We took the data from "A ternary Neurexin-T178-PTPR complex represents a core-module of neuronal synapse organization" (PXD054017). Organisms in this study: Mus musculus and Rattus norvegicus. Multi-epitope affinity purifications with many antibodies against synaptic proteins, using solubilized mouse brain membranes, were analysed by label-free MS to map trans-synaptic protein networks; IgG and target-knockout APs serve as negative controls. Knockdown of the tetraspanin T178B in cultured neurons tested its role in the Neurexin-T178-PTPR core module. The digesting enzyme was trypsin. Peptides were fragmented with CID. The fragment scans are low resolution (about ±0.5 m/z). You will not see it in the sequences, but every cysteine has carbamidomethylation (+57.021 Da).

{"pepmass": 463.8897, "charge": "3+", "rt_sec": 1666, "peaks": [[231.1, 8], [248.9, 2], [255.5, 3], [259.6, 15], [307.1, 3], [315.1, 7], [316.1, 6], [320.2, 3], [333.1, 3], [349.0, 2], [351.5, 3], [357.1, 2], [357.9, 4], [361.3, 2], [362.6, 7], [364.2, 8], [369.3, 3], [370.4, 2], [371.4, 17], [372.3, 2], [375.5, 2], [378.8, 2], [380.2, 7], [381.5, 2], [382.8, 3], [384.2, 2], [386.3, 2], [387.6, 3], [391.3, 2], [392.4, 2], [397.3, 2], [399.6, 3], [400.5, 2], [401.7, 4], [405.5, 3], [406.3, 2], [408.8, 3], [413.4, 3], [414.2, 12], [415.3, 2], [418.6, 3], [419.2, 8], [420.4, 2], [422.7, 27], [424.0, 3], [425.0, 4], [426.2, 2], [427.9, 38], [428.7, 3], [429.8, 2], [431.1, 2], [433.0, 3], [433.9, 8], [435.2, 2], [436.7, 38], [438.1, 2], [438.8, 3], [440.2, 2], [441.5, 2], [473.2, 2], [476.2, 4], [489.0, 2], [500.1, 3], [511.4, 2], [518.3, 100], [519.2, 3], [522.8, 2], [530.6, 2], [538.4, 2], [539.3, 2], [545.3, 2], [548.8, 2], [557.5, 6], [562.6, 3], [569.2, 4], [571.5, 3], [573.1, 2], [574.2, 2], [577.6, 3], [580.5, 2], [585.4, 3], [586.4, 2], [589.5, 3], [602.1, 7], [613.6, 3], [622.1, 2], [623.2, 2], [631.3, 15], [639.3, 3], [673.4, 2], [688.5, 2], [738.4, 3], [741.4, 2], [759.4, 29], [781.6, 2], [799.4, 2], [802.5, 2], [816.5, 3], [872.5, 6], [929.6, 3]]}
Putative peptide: TFHTSNALGPGCK (near certain)
Precursor error: -2.5 ppm | Backbone bonds with an ion: 6 of 12 | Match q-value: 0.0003 | Neutral mass: 1388.647 Da | Order not fixed by the main ion series: T1-S5, N6-A7, C12-K13
Marked peaks: 518.3 (y5), 427.9 (b8-H2O²⁺), 436.7 (b8²⁺), 759.4 (b7), 371.4 (b7-H2O²⁺), 631.3 (y6), 259.6 (y5²⁺), 231.1 (b2-H2O or y4²⁺), 364.2 (y3), 380.2 (b7²⁺), 872.5 (b8), 816.5 (y8), 307.1 (y2), 519.2 (y5 M+1), 929.6 (b9), 408.8 (y8²⁺), 574.2 (b5)